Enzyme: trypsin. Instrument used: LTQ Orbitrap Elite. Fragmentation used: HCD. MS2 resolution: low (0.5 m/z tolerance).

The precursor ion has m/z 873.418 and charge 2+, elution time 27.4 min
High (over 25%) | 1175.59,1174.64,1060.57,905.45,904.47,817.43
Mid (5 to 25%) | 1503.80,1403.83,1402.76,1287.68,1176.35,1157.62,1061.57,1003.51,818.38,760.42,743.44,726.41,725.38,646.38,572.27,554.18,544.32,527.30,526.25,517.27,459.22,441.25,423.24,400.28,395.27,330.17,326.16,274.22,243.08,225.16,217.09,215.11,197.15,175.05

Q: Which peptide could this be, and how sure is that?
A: ELTDLNGVSGNENEVR, 99%

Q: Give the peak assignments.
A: 175.05 is y1+; 215.11 is a2+; 225.16 is b2-H2O+; 243.08 is b2+; 274.22 is y2+; 326.16 is b3-H2O+; 441.25 is b4-H2O+; 459.22 is b4+; 517.27 is y4+; 544.32 is a5+; 554.18 is b5-H2O+; 572.27 is b5+; 646.38 is y5+; 725.38 is b7-H2O+; 743.44 is b7+; 760.42 is y6+; 817.43 is y7+; 818.38 is y7+ isotope; 904.47 is y8+; 905.45 is y8+ isotope; 1003.51 is y9+; 1060.57 is y10+; 1061.57 is y10+ isotope; 1157.62 is y11-NH3+; 1174.64 is y11+; 1175.59 is y11+ isotope; 1287.68 is y12+; 1402.76 is y13+; 1403.83 is y13+ isotope; 1503.80 is y14+

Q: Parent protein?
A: Peptidase M42 family protein (Ccel_1761, B8I2W9, Ruminiclostridium cellulolyticum), residues 6 to 21.